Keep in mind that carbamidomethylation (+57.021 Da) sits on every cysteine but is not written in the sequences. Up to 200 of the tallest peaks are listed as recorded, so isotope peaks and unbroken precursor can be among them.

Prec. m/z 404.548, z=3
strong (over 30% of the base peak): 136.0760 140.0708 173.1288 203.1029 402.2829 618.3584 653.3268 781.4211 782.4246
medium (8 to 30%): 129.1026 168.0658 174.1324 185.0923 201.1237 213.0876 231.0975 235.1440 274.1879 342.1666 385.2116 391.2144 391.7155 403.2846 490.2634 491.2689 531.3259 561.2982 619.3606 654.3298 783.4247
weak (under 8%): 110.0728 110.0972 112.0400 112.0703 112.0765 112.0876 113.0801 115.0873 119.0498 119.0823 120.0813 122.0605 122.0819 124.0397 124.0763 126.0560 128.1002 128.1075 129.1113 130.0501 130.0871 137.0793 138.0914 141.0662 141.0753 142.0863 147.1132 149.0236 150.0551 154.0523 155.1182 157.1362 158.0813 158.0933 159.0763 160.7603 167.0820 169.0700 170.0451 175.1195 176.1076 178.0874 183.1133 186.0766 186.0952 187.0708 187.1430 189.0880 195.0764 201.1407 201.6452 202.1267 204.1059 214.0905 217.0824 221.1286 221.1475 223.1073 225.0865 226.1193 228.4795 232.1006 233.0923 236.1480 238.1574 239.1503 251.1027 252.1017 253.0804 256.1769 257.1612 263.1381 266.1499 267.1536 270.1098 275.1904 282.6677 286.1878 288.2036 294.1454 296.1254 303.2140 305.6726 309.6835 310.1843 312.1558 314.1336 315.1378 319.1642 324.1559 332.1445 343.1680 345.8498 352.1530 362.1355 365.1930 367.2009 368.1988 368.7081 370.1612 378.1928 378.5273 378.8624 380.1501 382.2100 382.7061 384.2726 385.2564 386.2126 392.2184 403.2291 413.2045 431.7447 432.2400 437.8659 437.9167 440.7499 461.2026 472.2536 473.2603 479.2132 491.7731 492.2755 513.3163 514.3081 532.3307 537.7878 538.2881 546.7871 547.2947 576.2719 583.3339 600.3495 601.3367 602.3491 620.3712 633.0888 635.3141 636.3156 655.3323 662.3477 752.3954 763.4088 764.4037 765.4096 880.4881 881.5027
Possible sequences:
1. TETVYSEVRK - high
Precursor neutral mass: 1210.622 Da
Stretches of unproven order: T1-E2
Fragment matches: 147.1132 [y(1)], 303.2140 [y(2)], 402.2829 [y(3)], 201.6452 [y(3)²⁺], 531.3259 [y(4)], 618.3584 [y(5)], 309.6835 [y(5)²⁺], 781.4211 [y(6)], 391.2144 [y(6)²⁺], 880.4881 [y(7)], 440.7499 [y(7)²⁺], 231.0975 [b(2)], 332.1445 [b(3)], 129.1026 [y(1)-H2O], 130.0871 [y(1)-NH3], 286.1878 [y(2)-NH3], 384.2726 [y(3)-H2O], 385.2564 [y(3)-NH3], 513.3163 [y(4)-H2O], 257.1612 [y(4)-H2O²⁺], 600.3495 [y(5)-H2O], 601.3367 [y(5)-NH3], 763.4088 [y(6)-H2O], 382.2100 [y(6)-H2O²⁺], 431.7447 [y(7)-H2O²⁺], 432.2400 [y(7)-NH3²⁺], 546.7871 [y(9)-H2O²⁺], 213.0876 [b(2)-H2O], 314.1336 [b(3)-H2O], 413.2045 [b(4)-H2O], 576.2719 [b(5)-H2O], 203.1029 [a(2)], 173.1288 [TV-CO internal], 183.1133 [TV-H2O internal], 189.0880 [SE-CO internal], 201.1237 [TV internal], 217.0824 [SE internal], 223.1073 [YS-CO internal], 233.0923 [YS-H2O internal], 235.1440 [VY-CO internal], 251.1027 [YS internal], 256.1769 [VR internal], 263.1381 [VY internal], 472.2536 [SEVR internal], 479.2132 [VYSE internal], 112.0876 [R-NH3 immonium], 136.0760 [Y immonium], 137.0793 [Y immonium 13C], 174.1324 [TV-CO internal 13C], 202.1267 [TV internal 13C], 204.1059 [a(2) 13C], 214.0905 [b(2)-H2O 13C], 232.1006 [b(2) 13C], 236.1480 [VY-CO internal 13C], 310.1843 [y(5)²⁺ 13C], 315.1378 [b(3)-H2O 13C], 391.7155 [y(6)²⁺ 13C], 392.2184 [y(6)²⁺ 13C2], 403.2846 [y(3) 13C], 473.2603 [SEVR internal 13C], 532.3307 [y(4) 13C], 619.3606 [y(5) 13C], 782.4246 [y(6) 13C], 783.4247 [y(6) 13C2]

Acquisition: Organism(s): Homo sapiens. Frag. method: HCD.